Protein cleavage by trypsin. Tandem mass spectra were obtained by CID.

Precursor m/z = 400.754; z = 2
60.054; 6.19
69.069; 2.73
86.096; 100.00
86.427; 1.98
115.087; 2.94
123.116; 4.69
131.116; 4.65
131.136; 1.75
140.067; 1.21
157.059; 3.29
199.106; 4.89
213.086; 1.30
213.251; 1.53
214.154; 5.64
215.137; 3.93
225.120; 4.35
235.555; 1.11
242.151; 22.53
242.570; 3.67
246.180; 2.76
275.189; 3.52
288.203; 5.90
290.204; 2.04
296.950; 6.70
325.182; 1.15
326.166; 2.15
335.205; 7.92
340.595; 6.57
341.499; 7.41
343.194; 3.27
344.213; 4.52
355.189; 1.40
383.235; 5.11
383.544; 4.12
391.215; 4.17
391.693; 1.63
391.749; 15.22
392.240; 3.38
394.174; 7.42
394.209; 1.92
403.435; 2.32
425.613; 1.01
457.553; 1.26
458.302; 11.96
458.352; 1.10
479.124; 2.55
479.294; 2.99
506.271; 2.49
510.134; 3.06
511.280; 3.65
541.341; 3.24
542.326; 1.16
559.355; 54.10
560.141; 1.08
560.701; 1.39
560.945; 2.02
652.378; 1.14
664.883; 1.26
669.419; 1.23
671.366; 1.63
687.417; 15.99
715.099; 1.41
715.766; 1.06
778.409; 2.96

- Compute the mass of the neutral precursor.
  Neutral mass = 2 × (m/z − 1.00728) = 799.493 Da.

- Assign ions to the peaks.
  288.203 -> y2 +LR | 458.302 -> y4 +GL | 559.355 -> y5 +T | 687.417 -> y6 +Q | 344.213 -> y6(2+) | 242.151 -> b2 +IQ | 343.194 -> b3 +T | 541.341 -> y5-H2O | 542.326 -> y5-NH3 | 335.205 -> y6-H2O(2+) | 225.120 -> b2-NH3 | 325.182 -> b3-H2O | 326.166 -> b3-NH3 | 214.154 -> a2 | 391.749 -> parent-H2O(2+) | 392.240 -> parent-NH3(2+) | 86.096 -> immonium L/I

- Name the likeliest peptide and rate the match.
  IQTGLLR
Confidence: fairly confident

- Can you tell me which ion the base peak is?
  m/z 86.096 = immonium L/I; the immonium ion of leucine or isoleucine.

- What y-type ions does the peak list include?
  y2, y4, y5 and y6.